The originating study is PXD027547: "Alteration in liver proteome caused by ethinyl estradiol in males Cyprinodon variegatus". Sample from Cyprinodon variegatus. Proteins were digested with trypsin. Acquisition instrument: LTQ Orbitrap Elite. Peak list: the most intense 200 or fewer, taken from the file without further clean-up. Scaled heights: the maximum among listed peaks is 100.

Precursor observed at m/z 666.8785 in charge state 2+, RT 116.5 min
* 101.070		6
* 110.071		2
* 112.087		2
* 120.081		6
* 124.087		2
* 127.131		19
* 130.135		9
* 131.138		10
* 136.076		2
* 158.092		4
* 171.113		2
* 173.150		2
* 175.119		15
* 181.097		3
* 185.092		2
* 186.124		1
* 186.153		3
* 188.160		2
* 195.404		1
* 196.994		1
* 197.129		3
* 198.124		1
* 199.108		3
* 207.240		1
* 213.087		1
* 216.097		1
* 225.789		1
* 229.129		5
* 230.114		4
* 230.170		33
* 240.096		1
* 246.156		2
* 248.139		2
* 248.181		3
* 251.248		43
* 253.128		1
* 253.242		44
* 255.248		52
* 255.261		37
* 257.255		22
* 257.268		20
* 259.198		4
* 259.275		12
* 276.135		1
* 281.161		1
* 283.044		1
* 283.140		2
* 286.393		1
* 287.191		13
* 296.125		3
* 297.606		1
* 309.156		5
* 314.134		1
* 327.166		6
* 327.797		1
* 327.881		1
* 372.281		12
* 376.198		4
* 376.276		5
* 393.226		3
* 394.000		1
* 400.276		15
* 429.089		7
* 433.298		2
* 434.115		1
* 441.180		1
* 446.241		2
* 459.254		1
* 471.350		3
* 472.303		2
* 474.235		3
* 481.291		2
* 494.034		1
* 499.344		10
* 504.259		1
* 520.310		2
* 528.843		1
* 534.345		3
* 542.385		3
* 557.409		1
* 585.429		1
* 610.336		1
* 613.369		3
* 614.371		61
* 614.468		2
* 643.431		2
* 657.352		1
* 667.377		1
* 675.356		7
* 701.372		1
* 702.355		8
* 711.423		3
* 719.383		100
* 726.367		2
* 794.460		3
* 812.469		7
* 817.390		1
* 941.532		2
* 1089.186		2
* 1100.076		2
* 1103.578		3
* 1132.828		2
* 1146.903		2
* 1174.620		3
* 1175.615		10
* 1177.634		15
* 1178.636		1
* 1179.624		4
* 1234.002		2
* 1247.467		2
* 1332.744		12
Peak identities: 175.119: y1 +R, 246.156: y2 +A, 393.226: y3 +F, 719.383: y6 +PTQ, 287.191: b1 +(+229.16)-G, 400.276: b2 +L, 499.344: b3 +V, 614.371: b4 +D, 711.423: b5 +P, 812.469: b6 +T, 158.092: y1-NH3, 229.129: y2-NH3, 376.198: y3-NH3, 504.259: y4-NH3, 701.372: y6-H2O, 702.355: y6-NH3, 817.390: y7-NH3, 794.460: b6-H2O, 259.198: a1, 372.281: a2, 471.350: a3, 1332.744: parent, 296.125: int. DPT-H2O, 309.156: int. PTQ-H2O, 314.134: int. DPT, 327.166: int. PTQ, 474.235: int. PTQF, 101.070: imm Q, 112.087: imm R-NH3, 120.081: imm F, 230.170: whole tag, 127.131: reporter ion, 130.135: reporter ion, 131.138: reporter ion
Best match: (+229.16)-GLVDPTQFAR
Probability correct: 99%
Mods: a TMT 6/10/11-plex tag on the N-terminus
Monoisotopic mass: 1331.7400 Da
Mass error: +1.8 ppm
Residues the ladder does not order: none